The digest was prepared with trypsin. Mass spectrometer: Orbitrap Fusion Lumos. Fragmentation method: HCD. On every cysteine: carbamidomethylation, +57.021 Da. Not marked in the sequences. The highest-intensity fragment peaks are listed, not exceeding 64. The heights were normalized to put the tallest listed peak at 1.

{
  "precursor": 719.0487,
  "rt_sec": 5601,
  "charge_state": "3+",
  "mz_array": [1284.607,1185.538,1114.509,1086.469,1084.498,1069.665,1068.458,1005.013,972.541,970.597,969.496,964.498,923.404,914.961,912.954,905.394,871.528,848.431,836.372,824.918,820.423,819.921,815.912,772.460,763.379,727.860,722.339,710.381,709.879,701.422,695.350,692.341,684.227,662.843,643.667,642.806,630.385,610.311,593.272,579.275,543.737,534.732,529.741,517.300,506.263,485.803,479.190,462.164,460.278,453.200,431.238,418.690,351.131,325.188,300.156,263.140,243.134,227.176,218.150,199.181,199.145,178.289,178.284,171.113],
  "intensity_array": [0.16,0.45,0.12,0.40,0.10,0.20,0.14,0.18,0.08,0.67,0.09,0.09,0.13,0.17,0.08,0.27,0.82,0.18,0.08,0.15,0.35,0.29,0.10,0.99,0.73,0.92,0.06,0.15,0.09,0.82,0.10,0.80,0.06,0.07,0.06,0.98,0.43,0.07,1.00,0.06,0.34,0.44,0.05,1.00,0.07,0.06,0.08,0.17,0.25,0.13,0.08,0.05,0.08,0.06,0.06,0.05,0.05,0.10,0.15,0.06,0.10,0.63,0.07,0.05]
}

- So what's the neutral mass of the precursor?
  With 1.00728 as the proton mass, (m/z − 1.00728) × 3 = 2154.124 Da.

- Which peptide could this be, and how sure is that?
  HHFEVDASYVVVAALGELAK - secure, 99%

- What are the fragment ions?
  171.113 -> internal VA | 199.145 -> internal VV | 218.150 -> y_2 | 243.134 -> internal EL | 263.140 -> internal YV | 300.156 -> internal LGE | 418.690 -> b_7++ | 453.200 -> b_8-H2O++ | 460.278 -> y_4 | 485.803 -> y_10++ | 517.300 -> y_5 | 534.732 -> b_9-H2O++ | 543.737 -> b_9++ | 593.272 -> b_10++ | 630.385 -> y_6 | 642.806 -> b_11++ | 692.341 -> b_12++ | 701.422 -> y_7 | 727.860 -> b_13++ | 763.379 -> b_14++ | 772.460 -> y_8 | 819.921 -> b_15++ | 820.423 -> b_15++ isotope | 836.372 -> b_7 | 848.431 -> b_16++ | 871.528 -> y_9 | 905.394 -> b_8-H2O | 912.954 -> b_17++ | 923.404 -> b_8 | 969.496 -> b_18++ | 970.597 -> y_10 | 1005.013 -> b_19++ | 1068.458 -> b_9-H2O | 1069.665 -> y_11 | 1086.469 -> b_9 | 1185.538 -> b_10 | 1284.607 -> b_11

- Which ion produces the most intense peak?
  At m/z 593.272 the ion is b_10++, which denotes the first 10 residues (HHFEVDASYV), charge 2+.

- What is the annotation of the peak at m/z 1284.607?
  The ion b_11 gives the peak at m/z 1284.607; it corresponds to the first 11 residues (HHFEVDASYVV), charge 1+.

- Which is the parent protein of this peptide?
  Pyruvate dehydrogenase E1 component (aceE, P0AFG9), residues 840 to 859.

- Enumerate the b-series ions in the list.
  b7, b8, b9, b10, b11, b12, b13, b14, b15, b16, b17, b18 and b19.